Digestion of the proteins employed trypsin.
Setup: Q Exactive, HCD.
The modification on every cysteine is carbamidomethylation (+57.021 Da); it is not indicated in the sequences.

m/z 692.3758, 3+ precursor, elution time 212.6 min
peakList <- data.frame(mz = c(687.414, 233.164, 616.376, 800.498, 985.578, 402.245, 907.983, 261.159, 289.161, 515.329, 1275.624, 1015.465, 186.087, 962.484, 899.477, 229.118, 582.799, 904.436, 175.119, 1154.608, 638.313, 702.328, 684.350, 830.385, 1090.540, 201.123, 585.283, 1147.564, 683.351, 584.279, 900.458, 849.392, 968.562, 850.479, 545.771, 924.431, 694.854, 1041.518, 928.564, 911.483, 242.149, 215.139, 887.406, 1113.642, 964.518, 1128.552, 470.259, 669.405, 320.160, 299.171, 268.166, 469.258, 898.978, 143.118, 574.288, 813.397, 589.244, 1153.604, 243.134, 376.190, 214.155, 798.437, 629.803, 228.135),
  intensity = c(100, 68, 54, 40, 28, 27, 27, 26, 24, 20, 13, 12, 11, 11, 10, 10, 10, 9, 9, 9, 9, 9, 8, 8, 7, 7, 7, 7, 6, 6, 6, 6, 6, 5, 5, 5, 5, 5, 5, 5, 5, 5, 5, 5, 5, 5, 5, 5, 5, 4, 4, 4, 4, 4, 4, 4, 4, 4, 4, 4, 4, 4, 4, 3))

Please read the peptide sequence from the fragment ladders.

A precursor at m/z 692.3758 with charge 3+ means a neutral mass of 2074.106 Da.

The y-ion series, read from the C-terminus, with a start of 19.018 (water plus a proton):
y1 175.119: +156.101 = R
y 289.161: +114.042 = possibly N, or G + G
y 402.245: +113.084 = L/I
y 515.329: +113.084 = L/I
y 616.376: +101.047 = T
y 687.414: +71.038 = A
y 800.498: +113.084 = L/I
y 928.564: +128.066 = Q
y 985.578: +57.014 = G
y 1113.642: +128.064 = Q
Last y ion to whole peptide (MH+): 961.47 = an open gap

b series, N-terminal end first, starting from the mass of a proton (1.007):
b2 261.159: +260.152 = a gap that fits F + L/I (order open)
b3 376.190: +115.031 = possibly D
b 849.392: +473.202 = an open gap
b 962.484: +113.092 = L/I
b 1090.540: +128.056 = Q
b 1147.564: +57.024 = G
b 1275.624: +128.060 = Q

Putting the steps together: [gap 260.152][gap 115.031][gap 473.202]LQGQLATLL[gap 114.042]R. This is not a full sequence. Any L could be I.

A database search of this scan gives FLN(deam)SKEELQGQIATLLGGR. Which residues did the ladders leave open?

260.152 Da is FL, whose residues add up to 260.152.
115.031 Da is N(deam), whose residues add up to 115.027.
473.202 Da is SKEE, whose residues add up to 473.212.
114.042 Da is GG, whose residues add up to 114.043.
Calculated mass 2074.106 Da; observed 2074.106 Da.

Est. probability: 0.99
Ion assignments: y1+ at 175.119, int. QG at 186.087, int. LN(deam)-CO at 201.123, int. LQ-CO at 214.155, int. TL at 215.139, int. LGG at 228.135, int. LN(deam) at 229.118, a2+ at 233.164, int. LQ at 242.149, int. EL at 243.134, b2+ at 261.159, y3+ at 289.161, int. LQG at 299.171, b3+ at 376.190, y4+ at 402.245, y5+ at 515.329, b9++ at 545.771, b10++ at 574.288, y6+ at 616.376, b11-NH3++ at 629.803, b11++ at 638.313, y7-H2O+ at 669.405, y7+ at 687.414, b12++ at 694.854, y15-NH3++ at 798.437, y8+ at 800.498, b7+ at 849.392, y16++ at 850.479, y17-H2O++ at 898.978, y17-NH3++ at 899.477, y17++ at 907.983, y9+ at 928.564, b8+ at 962.484, y18++ at 964.518, y10-NH3+ at 968.562, y10+ at 985.578, b9+ at 1090.540, y11+ at 1113.642, b10+ at 1147.564, b11+ at 1275.624